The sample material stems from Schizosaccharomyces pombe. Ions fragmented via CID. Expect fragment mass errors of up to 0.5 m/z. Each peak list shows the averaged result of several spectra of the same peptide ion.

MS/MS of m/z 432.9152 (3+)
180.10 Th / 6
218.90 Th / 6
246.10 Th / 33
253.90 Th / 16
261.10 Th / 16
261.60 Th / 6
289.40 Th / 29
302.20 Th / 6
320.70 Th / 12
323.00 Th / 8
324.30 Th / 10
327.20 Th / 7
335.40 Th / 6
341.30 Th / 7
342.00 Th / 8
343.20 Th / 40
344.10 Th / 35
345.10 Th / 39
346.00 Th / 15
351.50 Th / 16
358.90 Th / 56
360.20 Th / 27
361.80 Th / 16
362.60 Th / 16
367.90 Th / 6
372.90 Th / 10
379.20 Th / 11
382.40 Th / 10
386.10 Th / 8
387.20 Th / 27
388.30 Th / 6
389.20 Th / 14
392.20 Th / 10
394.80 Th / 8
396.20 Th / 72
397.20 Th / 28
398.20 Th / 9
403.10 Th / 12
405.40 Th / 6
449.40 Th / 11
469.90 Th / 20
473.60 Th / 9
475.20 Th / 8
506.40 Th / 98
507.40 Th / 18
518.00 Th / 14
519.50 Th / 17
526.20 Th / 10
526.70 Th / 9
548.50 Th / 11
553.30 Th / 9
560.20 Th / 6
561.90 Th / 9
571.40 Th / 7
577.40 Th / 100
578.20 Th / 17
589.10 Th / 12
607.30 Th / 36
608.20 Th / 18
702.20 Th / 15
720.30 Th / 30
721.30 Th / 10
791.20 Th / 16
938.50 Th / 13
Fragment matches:
246.10 y2+
358.90 y3+
180.10 y3++
506.40 y4+
253.90 y4++
577.40 y5+
289.40 y5++
607.30 b6+
720.30 b7+
791.20 b8+
396.20 b8++
938.50 b9+
469.90 b9++
526.20 b10++
561.90 b11++
341.30 y3-H2O+
560.20 y5-NH3+
387.20 b8-H2O++
507.40 y4+ 13C
608.20 b6+ 13C
721.30 b7+ 13C
First choice: TTSGFLIAFLAR (probable)
Explained intensity: 53%; Bond coverage: 6 of 11; Order not fixed by the main ion series: T1-L6